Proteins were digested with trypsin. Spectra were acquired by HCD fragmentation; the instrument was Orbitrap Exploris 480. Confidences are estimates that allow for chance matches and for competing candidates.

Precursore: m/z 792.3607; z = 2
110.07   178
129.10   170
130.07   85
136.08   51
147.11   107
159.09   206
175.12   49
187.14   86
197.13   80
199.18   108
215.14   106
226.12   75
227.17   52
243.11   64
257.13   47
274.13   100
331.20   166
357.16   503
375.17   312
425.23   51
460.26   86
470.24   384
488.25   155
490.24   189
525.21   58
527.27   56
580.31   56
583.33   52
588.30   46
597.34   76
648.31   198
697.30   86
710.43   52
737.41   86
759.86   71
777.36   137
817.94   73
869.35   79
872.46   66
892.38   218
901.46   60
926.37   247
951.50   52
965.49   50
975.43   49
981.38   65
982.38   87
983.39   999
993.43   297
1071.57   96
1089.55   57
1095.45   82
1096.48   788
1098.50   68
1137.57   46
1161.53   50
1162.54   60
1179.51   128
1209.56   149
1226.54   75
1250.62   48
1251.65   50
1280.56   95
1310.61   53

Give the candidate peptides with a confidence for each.
GCITIIGGGDTATCCAK (confidence 0.90)

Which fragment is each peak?
129.10 -> y1-H2O | 147.11 -> y1 | 187.14 -> internal IT-CO | 197.13 -> internal IT-H2O | 199.18 -> internal II-CO | 215.14 -> internal IT | 227.17 -> internal II | 274.13 -> b3 | 357.16 -> b4-H2O | 375.17 -> b4 | 460.26 -> a5 | 470.24 -> b5-H2O | 488.25 -> b5 | 525.21 -> y5 | 583.33 -> b6-H2O | 697.30 -> y7 | 869.35 -> y9 | 926.37 -> y10 | 983.39 -> y11 | 1096.48 -> y12 | 1209.56 -> y13 | 1310.61 -> y14